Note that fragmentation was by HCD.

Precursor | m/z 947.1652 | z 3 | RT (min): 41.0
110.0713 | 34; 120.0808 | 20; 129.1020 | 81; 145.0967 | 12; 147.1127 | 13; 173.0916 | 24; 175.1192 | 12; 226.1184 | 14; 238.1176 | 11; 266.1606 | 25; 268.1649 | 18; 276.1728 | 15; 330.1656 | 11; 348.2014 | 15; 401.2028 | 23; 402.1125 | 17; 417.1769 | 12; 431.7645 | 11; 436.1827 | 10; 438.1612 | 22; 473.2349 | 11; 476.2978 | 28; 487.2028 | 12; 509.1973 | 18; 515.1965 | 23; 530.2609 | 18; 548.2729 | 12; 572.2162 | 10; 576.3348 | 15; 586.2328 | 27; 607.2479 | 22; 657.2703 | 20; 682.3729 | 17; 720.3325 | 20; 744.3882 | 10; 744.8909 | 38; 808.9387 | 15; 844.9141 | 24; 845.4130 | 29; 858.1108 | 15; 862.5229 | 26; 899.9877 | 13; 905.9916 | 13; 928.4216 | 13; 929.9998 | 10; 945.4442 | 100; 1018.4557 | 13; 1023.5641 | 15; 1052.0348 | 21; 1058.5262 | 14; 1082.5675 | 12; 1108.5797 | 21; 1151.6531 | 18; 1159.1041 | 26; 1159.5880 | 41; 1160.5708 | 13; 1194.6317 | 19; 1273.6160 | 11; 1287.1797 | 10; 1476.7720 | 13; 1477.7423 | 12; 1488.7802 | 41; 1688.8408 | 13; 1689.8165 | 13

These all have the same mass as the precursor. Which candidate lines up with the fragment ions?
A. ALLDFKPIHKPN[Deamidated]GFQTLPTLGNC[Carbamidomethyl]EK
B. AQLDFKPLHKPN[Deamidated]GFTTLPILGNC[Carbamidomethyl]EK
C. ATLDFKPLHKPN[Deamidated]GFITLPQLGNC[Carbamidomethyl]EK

Option C, ATLDFKPLHKPN[Deamidated]GFITLPQLGNC[Carbamidomethyl]EK.

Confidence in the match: near certain
Peaks accounted for: 110.07 Imm-H, 120.08 Imm-F, 129.10 y1-H2O, 145.10 a2, 147.11 y1, 173.09 b2, 226.12 PQ internal, 266.16 HK internal, 268.16 b3-H2O, 276.17 FK internal, 330.17 TLD internal, 348.20 PLH internal, 401.20 b4, 417.18 PN[Deamidated]GF internal, 436.18 y3, 473.23 y8²⁺, 476.30 KPLH internal, 530.26 b5-H2O, 548.27 b5, 576.33 b10²⁺, 607.25 y5, 682.37 b12²⁺, 720.33 y6, 844.91 y15²⁺, 845.41 y15²⁺ 13C, 928.42 y8-NH3, 945.44 y8, 1023.56 b9, 1058.53 y9, 1082.57 y19²⁺, 1151.65 b10, 1159.59 y10, 1476.77 y13, 1688.84 y15